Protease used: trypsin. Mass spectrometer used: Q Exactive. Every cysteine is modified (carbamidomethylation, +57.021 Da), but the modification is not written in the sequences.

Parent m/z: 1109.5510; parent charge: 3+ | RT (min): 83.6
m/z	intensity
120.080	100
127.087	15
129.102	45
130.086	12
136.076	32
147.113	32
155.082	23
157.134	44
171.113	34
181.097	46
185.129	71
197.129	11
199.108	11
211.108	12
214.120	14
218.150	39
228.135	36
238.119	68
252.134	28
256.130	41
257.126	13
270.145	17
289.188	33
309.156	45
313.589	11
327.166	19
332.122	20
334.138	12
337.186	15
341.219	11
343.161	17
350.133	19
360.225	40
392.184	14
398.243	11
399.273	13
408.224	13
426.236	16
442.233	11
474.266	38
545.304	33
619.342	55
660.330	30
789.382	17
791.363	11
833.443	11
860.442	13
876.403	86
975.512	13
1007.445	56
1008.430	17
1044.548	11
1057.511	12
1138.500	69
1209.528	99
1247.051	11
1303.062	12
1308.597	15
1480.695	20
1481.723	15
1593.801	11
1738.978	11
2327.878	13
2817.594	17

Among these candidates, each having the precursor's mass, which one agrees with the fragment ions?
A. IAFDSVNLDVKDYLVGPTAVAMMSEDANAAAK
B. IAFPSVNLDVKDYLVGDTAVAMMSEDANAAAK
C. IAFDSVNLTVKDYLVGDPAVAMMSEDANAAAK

A = IAFDSVNLDVKDYLVGPTAVAMMSEDANAAAK. Count of matched b and y ions: 17 for A, 15 for B and 15 for C.

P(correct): 99%
Peak labels:
| m/z | ion |
|---|---|
| 120.08 | Imm-F |
| 127.09 | internal-GP-CO |
| 129.10 | y1-H2O |
| 130.09 | y1-NH3 |
| 136.08 | Imm-Y |
| 147.11 | y1 |
| 155.08 | internal-GP |
| 157.13 | a2 |
| 171.11 | internal-AV |
| 181.10 | internal-PT-H2O |
| 185.13 | b2 |
| 199.11 | internal-PT |
| 214.12 | internal-VN |
| 218.15 | y2 |
| 228.14 | internal-NL |
| 238.12 | internal-GPT-H2O |
| 252.13 | internal-PTA-H2O |
| 256.13 | internal-GPT |
| 257.13 | internal-ANA |
| 270.15 | internal-PTA |
| 289.19 | y3 |
| 327.17 | internal-GPTA |
| 334.14 | internal-AFD |
| 343.16 | internal-NLD |
| 350.13 | internal-FDS |
| 360.23 | y4 |
| 392.18 | internal-DYL |
| 442.23 | internal-VNLD |
| 474.27 | y5 |
| 545.30 | y6 |
| 660.33 | y7 |
| 789.38 | y8 |
| 860.44 | b8 |
| 876.40 | y9 |
| 1007.45 | y10 |
| 1057.51 | b10-NH3 |
| 1138.50 | y11 |
| 1209.53 | y12 |
| 1308.60 | y13 |
| 1480.70 | y15 |
| 1593.80 | b14 |